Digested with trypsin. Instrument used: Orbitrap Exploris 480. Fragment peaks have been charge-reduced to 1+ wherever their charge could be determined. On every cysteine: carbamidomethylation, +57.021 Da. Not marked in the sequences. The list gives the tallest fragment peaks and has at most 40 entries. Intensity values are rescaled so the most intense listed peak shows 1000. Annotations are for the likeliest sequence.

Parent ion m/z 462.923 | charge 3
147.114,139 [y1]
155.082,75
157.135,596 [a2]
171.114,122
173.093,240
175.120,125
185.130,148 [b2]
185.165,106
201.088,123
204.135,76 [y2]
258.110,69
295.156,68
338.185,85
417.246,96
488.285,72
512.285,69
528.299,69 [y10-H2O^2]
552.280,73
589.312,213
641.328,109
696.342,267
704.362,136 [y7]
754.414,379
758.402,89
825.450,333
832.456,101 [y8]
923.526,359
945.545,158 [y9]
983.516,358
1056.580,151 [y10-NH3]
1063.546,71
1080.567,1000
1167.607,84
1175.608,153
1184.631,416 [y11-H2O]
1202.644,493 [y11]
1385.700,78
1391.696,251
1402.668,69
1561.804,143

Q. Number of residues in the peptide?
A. A total of 13 residues.

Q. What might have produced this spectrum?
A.
1. AIEQLKEQAATGK (prob. 0.99)